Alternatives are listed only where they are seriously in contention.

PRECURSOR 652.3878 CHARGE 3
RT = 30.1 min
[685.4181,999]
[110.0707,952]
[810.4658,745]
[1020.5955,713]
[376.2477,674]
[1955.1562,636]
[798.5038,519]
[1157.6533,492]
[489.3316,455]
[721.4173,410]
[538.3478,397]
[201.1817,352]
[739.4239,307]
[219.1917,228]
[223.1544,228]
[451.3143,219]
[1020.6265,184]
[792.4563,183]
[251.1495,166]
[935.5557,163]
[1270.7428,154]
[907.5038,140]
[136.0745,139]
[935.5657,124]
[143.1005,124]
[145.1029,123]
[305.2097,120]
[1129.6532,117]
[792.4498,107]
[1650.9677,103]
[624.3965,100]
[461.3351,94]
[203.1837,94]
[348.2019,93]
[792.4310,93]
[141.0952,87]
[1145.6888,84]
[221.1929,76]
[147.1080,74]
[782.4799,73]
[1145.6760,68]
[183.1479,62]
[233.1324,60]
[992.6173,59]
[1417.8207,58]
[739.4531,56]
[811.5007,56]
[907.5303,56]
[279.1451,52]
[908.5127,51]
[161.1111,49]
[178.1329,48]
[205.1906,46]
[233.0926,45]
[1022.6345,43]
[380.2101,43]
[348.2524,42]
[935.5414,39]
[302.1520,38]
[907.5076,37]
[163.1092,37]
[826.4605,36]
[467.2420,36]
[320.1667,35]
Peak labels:
- y1 +K[iTRAQ8plex], 451.3143
- y2 +S, 538.3478
- y3 +F, 685.4181
- y4 +I, 798.5038
- y5 +H, 935.5657
- y7 +PI, 1145.6888
- b1 +[iTRAQ8plex]-A, 376.2477
- b2 +L, 489.3316
- b4 +YS, 739.4239
- b5 +A, 810.4658
- b6 +P, 907.5303
- b7 +I, 1020.5955
- b8 +H, 1157.6533
- b9 +I, 1270.7428
- b10 +F, 1417.8207
- b4-H2O, 721.4173
- b5-H2O, 792.4563
- a1, 348.2524
- a2, 461.3351
- a3, 624.3965
- precursor, 1955.1562
- int. IH-CO, 223.1544
- int. IH, 251.1495
- int. PIH, 348.2019
- immonium H, 110.0707
- immonium Y, 136.0745
- whole tag, 305.2097
Peptide: [iTRAQ8plex]-ALYSAPIHIFSK[iTRAQ8plex], 99%
Error: -4.4 ppm | Bonds covered: 10 of 11 | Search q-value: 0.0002 | Measured neutral mass: 1954.142 Da | Residues whose order the peaks leave open: Y3-S4

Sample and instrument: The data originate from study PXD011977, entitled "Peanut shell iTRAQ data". The specimen is from Arachis hypogaea. Sample conditions: run type: fraction series; material: shell; extract: high-pH reversed-phase peptide fraction; itraq channels: mixed treatment conditions. The peptides result from digestion with trypsin. The peptides were measured on TripleTOF 5600.